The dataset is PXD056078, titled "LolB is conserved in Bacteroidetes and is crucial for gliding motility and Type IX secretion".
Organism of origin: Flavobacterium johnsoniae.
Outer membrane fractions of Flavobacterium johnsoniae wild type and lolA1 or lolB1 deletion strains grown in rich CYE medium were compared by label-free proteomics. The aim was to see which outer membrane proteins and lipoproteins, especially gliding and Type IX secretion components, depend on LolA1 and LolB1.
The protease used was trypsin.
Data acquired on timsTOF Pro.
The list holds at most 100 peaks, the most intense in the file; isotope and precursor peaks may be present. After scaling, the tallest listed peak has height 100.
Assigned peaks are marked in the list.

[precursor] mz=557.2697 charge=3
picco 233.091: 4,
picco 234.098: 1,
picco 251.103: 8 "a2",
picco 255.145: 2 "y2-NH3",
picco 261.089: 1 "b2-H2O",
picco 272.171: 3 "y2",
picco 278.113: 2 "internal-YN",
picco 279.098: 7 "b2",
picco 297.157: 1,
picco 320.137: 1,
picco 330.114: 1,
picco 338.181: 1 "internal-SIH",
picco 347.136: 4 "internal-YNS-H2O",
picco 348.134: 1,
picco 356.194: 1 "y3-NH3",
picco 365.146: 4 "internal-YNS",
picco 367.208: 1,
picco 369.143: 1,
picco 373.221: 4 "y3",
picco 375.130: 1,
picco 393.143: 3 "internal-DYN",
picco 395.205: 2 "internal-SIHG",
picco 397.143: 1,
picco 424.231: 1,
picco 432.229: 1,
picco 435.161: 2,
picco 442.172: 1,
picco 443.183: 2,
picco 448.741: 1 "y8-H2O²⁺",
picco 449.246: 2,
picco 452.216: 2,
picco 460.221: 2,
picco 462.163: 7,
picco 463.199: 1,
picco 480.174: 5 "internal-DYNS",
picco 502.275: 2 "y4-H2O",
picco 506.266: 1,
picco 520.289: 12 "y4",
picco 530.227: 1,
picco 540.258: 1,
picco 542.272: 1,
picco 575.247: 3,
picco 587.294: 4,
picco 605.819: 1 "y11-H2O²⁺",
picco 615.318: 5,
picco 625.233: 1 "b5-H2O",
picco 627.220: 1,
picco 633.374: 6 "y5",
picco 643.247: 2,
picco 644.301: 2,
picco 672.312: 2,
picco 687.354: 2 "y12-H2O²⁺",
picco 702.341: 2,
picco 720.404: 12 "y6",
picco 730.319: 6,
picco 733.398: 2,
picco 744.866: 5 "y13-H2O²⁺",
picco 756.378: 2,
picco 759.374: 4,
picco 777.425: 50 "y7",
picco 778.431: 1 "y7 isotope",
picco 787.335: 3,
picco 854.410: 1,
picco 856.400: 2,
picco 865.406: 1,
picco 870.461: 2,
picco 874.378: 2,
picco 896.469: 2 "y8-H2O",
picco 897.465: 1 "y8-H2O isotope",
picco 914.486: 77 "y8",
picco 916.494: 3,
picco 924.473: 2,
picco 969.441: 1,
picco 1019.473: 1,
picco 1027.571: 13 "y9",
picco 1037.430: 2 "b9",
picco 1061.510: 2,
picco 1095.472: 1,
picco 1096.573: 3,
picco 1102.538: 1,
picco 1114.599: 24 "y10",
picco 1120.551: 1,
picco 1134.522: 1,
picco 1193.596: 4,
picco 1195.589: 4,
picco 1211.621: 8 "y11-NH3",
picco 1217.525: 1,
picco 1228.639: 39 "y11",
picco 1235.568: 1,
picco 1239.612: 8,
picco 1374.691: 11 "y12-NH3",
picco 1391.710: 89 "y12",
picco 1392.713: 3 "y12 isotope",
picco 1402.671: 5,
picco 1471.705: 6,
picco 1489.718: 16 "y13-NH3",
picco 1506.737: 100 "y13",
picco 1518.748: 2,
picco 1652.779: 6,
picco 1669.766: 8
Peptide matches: {"YDYNSIHGSIFTPR": "confident"}
Modifications: none
Theoretical neutral mass: 1668.7896 Da
Explained intensity: 79%
Bonds covered: 12 of 13
Observed mass: 1668.787 Da
Order not shown by the fragments: P13-R14